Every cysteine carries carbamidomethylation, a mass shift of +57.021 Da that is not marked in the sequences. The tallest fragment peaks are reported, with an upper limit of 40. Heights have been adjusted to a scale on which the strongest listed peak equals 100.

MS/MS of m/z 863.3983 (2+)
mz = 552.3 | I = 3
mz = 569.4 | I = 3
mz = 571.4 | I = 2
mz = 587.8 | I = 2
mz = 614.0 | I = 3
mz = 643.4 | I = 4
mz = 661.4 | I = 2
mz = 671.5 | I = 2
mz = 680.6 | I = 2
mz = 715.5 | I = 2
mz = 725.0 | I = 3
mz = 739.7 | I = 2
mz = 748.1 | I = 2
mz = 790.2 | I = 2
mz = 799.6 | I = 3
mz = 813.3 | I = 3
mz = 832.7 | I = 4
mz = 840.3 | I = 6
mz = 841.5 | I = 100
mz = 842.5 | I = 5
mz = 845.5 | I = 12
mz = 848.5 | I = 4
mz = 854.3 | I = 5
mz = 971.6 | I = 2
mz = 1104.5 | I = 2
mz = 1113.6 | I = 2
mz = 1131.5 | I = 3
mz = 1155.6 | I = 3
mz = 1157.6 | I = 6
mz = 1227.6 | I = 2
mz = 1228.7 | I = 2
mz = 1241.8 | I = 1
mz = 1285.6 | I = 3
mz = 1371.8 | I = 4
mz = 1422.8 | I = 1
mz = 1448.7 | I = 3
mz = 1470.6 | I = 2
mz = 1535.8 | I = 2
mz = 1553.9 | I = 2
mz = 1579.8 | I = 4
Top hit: [Delta:H(2)C(2)]-TQVSEWERDQYMK (confidence 85%)
Error: -0.4 ppm | Intensity explained: 15% | Measured neutral mass: 1724.782 Da
Fragment assignments: 569.4 y4; 1155.6 y8; 1371.8 y10; 571.4 b5; 1157.6 b9; 1285.6 b10; 1448.7 b11; 725.0 b11^2; 1579.8 b12; 552.3 y4-17

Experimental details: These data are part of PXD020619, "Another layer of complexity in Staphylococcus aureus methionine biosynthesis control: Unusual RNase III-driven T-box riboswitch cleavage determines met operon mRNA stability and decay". Species: Staphylococcus aureus subsp. aureus str. Newman. The sample: strain: Newman; material: cells; medium: chemically defined medium without methionine; treatment: methionine addition after methionine deprivation; dose: 10 mM methionine. Peptides were produced with trypsin as the protease. Fragment m/z values are accurate only to about 0.5.